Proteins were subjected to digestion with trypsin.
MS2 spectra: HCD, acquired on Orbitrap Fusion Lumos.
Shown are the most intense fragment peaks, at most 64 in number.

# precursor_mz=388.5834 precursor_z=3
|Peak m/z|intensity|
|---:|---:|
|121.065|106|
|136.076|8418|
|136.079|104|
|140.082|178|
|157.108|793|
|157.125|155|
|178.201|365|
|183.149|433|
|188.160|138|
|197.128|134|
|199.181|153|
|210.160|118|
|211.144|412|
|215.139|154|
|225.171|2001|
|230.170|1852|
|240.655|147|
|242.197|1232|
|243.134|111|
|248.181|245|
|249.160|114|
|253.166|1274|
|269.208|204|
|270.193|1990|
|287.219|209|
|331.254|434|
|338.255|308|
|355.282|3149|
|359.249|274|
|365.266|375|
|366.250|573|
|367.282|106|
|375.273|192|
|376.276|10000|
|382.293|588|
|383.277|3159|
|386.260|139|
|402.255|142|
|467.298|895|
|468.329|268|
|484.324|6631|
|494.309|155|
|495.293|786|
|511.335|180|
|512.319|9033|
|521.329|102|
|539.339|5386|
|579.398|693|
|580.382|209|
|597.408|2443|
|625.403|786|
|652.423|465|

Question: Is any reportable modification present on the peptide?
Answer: Yes: a TMT 6/10/11-plex tag on K7.

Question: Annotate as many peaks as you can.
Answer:
m/z 136.08: immonium Y
m/z 215.14: int(IE-CO)
m/z 230.17: tag ion
m/z 242.20: a2
m/z 243.13: int(IE)
m/z 253.17: b2-NH3
m/z 270.19: b2
m/z 355.28: a3
m/z 359.25: y1-NH3
m/z 365.27: b3-H2O
m/z 366.25: b3-NH3
m/z 376.28: y1
m/z 383.28: b3
m/z 484.32: a4
m/z 494.31: b4-H2O
m/z 495.29: b4-NH3
m/z 512.32: b4
m/z 521.33: y2-H2O
m/z 539.34: y2
m/z 597.41: a5
m/z 625.40: b5
m/z 652.42: y3

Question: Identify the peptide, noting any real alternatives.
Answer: RLIELYK[TMT6plex] [99%]

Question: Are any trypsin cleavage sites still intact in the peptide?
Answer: Missed sites: 1, after R1.

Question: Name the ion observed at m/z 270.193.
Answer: The peak at m/z 270.193 comes from b2, that is, the first 2 residues (RL), charge 1+.